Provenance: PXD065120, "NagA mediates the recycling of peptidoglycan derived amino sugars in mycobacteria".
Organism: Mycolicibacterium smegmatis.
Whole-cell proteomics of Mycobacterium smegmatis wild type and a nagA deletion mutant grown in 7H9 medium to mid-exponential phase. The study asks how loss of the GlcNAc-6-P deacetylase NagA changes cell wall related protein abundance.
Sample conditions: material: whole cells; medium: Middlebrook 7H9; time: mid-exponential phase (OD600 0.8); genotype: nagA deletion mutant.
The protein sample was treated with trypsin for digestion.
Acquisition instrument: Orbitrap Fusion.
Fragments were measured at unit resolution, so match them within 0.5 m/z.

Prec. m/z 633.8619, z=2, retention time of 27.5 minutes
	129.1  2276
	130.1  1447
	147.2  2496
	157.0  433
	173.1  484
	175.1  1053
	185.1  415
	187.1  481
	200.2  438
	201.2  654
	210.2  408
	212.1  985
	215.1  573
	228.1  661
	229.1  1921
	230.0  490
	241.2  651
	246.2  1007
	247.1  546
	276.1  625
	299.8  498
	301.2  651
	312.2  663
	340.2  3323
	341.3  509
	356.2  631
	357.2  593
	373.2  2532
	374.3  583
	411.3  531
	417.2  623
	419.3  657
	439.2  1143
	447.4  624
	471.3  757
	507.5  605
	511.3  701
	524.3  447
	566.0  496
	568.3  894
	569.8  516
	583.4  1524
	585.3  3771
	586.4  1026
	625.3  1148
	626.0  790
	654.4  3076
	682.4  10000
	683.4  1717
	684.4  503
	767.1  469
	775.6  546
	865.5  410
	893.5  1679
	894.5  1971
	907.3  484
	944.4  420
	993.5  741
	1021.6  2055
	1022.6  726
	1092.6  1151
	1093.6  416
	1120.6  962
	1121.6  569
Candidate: TRDPLVPNQVK (confident)
Mods: none
Chemical formula: C55H95N17O17
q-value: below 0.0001
Protein: Ribose-phosphate pyrophosphokinase (prs, I7FK71)
Residues: 203-213
Neutral mass: 1265.709 Da
Peak labels:
ion	m/z
y1-H2O	129.1
y1	147.2
y2-H2O	228.1
y2-NH3	229.1
b2-NH3	241.2
y2	246.2
b3	373.2
y3	374.3
y4-NH3	471.3
y5-NH3	568.3
b5 or y10++	583.4
y5	585.3
y5 13C	586.4
a6	654.4
b6	682.4
b6 13C	683.4
a8	865.5
b8	893.5
y8	894.5
b9	1021.6
b9 13C	1022.6
a10	1092.6
b10	1120.6
b10 13C	1121.6